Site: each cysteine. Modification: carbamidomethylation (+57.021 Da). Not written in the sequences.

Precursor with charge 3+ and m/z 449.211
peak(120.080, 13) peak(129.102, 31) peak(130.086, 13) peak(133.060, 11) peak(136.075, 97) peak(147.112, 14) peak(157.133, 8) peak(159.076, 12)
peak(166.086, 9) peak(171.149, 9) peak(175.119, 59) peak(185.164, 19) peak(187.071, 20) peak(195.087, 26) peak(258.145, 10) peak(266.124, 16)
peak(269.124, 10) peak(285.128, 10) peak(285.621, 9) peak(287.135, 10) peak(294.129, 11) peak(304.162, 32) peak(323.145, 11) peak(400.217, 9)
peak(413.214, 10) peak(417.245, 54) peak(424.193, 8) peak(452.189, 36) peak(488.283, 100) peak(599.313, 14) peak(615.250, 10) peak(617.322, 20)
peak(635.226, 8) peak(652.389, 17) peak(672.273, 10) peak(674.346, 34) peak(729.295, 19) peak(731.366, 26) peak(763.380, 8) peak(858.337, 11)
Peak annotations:
y1	175.119
y2	304.162
y3	417.245
y4	488.283
y5	617.322
y6	674.346
y7	731.366
b2	195.087
b3	266.124
b4	323.145
b5	452.189
b6	615.250
b7	672.273
b8	729.295
b9	858.337
y2-17	287.135
y3-17	400.217
y5-18	599.313
a5	424.193
int GE-28	159.076
int GE	187.071
Imm-Y	136.075
Interpretation: GHAGEYGGEALER (99%)
Molecular formula: C56H84N18O21; Theoretical neutral mass: 1344.6058 Da; Matched intensity: 74%; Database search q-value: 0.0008; Order not fixed by the main ion series: G1-H2

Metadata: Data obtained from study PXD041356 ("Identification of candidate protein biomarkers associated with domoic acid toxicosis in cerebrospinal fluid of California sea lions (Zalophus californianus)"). Sample: Zalophus californianus. The peptides come from proteins digested with trypsin. The instrument in this experiment was Orbitrap Fusion Lumos.